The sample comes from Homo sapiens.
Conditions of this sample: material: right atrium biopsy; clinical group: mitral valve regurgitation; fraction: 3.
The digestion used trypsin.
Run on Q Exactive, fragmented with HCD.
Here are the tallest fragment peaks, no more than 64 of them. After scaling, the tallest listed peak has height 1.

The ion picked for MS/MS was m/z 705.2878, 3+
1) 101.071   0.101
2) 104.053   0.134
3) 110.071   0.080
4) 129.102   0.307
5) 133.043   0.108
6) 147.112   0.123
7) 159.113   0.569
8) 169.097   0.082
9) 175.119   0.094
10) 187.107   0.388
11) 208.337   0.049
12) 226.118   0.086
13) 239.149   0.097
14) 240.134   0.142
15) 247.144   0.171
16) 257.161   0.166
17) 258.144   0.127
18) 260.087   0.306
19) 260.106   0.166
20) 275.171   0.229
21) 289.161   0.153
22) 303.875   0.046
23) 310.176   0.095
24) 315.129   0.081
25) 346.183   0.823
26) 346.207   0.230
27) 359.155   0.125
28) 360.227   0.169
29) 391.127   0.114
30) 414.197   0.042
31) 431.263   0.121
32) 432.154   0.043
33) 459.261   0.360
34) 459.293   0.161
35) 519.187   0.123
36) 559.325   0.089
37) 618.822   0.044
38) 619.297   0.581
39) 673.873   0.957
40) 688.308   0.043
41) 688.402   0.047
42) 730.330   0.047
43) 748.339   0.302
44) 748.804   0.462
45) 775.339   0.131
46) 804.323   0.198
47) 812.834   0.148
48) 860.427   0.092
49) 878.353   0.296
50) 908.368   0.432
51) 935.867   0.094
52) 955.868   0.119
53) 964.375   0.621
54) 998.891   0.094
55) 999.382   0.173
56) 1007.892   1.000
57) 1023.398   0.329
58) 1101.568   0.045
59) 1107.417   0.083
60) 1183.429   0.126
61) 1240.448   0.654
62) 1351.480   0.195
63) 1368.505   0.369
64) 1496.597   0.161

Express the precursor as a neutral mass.
Applying (m/z − 1.00728) × 3 yields 2112.842 Da.

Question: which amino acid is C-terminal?
That is arginine (R).

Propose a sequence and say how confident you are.
VSGDMQKQGC[+57.0215]DC[+57.0215]EC[+57.0215]LGGGR
Est. probability: 99%

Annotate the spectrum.
101.071 = imm. Q, 104.053 = imm. M, 133.043 = imm. C(cam), 159.113 = a2, 169.097 = b2-H2O, 175.119 = y1, 187.107 = b2, 226.118 = b3-H2O, 257.161 = internal QK, 260.087 = internal SGD, 260.106 = internal MQ, 289.161 = y3, 346.183 = y4, 359.155 = b4, 391.127 = internal SGDM, 432.154 = internal GDMQ, 459.261 = y5, 619.297 = y6, 730.330 = y7-H2O, 748.339 = y7, 748.804 = y13++, 804.323 = y14-NH3++, 812.834 = y14++, 878.353 = y15++, 908.368 = y8, 935.867 = y16++, 955.868 = y17-NH3++, 964.375 = y17++, 998.891 = y18-H2O++, 999.382 = y18-NH3++, 1007.892 = y18++, 1023.398 = y9, 1183.429 = y10, 1240.448 = y11, 1351.480 = y12-NH3, 1368.505 = y12, 1496.597 = y13

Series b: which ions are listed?
b2 and b4.

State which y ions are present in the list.
y1, y3, y4, y5, y6, y7, y8, y9, y10, y11, y12, y13, y14, y15, y16, y17 and y18.

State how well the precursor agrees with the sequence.
From the calculated m/z, 705.2888, an error of -1.4 ppm follows.

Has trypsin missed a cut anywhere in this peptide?
After K7; 1 in total.